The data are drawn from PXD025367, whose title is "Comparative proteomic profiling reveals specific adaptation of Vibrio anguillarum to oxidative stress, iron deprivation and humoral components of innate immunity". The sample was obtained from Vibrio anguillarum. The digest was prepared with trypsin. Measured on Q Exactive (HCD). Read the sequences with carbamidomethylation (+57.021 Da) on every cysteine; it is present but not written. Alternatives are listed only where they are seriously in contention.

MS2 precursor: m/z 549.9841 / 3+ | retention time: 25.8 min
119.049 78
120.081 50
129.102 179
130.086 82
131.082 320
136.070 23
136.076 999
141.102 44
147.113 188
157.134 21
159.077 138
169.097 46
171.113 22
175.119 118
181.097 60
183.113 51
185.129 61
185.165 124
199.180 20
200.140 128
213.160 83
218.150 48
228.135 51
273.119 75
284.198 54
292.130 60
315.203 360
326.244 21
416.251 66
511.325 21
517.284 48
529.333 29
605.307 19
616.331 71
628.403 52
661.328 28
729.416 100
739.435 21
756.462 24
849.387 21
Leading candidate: KTESGLLYQVLTPAK
Probability: 0.99
Elemental formula: C75H126N18O23
Calculated mass: 1646.9243 Da
Intensity explained: 71%
Backbone bonds with an ion: 9 of 14
Order taken from the database: K1-L6
Fragment ions:
y1	147.11
y2	218.15
y3	315.20
y4	416.25
y5	529.33
y6	628.40
y7	756.46
b6	616.33
b7	729.42
y1-H2O	129.10
y1-NH3	130.09
y2-H2O	200.14
y5-H2O	511.33
y7-NH3	739.44
PA-CO internal	141.10
PA internal	169.10
GL internal	171.11
VL-CO internal	185.17
VL internal	213.16
QV internal	228.14
GLL internal	284.20
YQ internal	292.13
imm. Y	136.08